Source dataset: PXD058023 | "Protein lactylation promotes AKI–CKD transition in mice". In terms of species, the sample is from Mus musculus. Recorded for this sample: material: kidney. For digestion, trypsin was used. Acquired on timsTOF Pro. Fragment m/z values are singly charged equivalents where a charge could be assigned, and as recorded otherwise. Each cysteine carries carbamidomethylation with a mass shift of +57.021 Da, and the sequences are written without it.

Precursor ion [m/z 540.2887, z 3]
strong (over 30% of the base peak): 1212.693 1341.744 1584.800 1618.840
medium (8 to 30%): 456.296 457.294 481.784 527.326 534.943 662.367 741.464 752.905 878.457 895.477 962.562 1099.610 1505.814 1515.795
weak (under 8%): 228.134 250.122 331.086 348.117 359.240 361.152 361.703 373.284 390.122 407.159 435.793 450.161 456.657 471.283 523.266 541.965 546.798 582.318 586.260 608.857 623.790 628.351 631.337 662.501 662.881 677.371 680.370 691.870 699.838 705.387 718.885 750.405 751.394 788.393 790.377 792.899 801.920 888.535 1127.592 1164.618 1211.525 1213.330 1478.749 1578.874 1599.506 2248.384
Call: NYELHPDK[+86.0368]YILK (0.85)
Chemical formula: C76H115N17O22
Theoretical neutral mass: 1617.8403 Da
Precursor mass error: +2.5 ppm
Matched intensity: 40%
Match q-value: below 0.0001
Annotated peaks: 373.28 = y3 | 962.56 = y7 | 481.78 = y7++ | 1099.61 = y8 | 1212.69 = y9 | 1341.74 = y10 | 752.91 = y11++ | 407.16 = b3 | 623.79 = b9++ | 662.37 = y10-H2O++ | 390.12 = b3-NH3 | 250.12 = a2